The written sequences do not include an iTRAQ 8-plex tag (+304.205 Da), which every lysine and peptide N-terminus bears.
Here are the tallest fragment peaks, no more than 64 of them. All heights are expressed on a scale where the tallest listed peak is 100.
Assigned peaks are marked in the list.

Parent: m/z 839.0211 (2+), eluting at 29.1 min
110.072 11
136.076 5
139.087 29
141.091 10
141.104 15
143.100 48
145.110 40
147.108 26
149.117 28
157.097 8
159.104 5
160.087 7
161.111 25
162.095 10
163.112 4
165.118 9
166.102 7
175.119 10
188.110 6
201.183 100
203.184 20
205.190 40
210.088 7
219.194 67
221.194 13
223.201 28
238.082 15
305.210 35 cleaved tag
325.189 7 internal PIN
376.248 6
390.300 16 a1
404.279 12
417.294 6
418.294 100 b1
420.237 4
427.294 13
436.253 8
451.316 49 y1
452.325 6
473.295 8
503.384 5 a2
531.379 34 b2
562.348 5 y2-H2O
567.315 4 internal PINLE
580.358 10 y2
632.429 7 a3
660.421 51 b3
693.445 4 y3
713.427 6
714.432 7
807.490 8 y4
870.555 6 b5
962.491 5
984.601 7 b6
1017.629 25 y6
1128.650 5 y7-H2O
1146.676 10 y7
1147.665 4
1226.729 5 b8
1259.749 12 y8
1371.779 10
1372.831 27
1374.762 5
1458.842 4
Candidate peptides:
1. LIEPINLEK (secure, 99%)
Calculated mass: 1676.0334 Da; Matched intensity: 36%; Bond coverage: 7 of 8; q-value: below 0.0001; Neutral mass: 1676.028 Da

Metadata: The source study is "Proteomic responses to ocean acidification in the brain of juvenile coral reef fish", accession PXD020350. Sampled organism(s): Acanthochromis polyacanthus. Sample conditions: material: whole brain; time: juvenile, 5 weeks old; extract: protein, tryptic peptides, SCX fractionated; mixed channels: control and elevated CO2 (short-term, long-term, inter-generational) for sensitive and tolerant parental phenotypes. Proteins were subjected to digestion with trypsin. The instrument in this experiment was Q Exactive HF.